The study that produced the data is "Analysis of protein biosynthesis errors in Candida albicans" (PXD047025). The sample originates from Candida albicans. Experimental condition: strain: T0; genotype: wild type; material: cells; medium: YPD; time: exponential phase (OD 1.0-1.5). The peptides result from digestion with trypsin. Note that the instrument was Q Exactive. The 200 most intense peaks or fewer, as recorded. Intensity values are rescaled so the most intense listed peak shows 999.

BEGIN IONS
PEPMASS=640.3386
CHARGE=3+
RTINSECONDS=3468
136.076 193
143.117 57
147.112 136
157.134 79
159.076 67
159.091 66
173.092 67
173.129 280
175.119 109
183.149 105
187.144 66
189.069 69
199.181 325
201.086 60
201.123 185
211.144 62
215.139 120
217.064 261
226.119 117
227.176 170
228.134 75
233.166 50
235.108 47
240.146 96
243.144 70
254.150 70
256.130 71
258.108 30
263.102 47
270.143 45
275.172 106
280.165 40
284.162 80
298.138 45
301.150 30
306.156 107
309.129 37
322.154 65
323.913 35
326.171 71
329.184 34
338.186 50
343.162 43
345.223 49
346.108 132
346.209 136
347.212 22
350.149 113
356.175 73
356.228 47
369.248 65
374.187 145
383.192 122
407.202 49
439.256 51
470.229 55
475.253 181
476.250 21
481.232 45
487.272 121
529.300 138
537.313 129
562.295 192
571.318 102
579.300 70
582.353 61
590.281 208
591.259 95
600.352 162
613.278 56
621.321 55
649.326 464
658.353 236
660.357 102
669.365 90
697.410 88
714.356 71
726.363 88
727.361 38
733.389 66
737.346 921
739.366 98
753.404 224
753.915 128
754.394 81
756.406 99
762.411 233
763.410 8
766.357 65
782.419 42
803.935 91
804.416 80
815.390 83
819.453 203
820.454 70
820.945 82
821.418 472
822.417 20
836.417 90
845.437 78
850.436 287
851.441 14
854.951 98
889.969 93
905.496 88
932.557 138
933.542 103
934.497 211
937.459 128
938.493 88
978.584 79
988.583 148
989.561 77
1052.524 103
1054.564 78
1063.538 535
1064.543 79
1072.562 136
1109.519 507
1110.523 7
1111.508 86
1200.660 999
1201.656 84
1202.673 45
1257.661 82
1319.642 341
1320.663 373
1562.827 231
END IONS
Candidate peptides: {"ILNKMPIGDSLFDEAGAK": 0.99}
PTMs: none; Chemical formula: C85H139N21O27S; Calculated monoisotopic mass: 1917.9870 Da; Error: +3.6 ppm; Intensity explained: 29%; Bond coverage: 12 of 17; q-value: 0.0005; Protein match: Phosphoglycerate kinase (PGK1, P46273); Protein positions: 246-263; Measured neutral mass: 1917.994 Da
Annotated peaks:
737.346  y7
1109.519  y11
1319.642  y13
199.181  a2
850.436  y8
590.281  y6
201.123  y2-NH3
475.253  y5
227.176  b2
600.352  b5
374.187  internal-NKM
147.112  y1
346.209  y4
937.459  y9
383.192  internal-PIGD
487.272  internal-LNKM
275.172  y3
1052.524  b10-NH3
697.410  b6
714.356  b13-NH3++
582.353  b5-H2O
356.228  internal-LNK
329.184  y4-NH3
258.108  internal-EAG
347.212  y4 13C
851.441  y8 13C
1110.523  y11 13C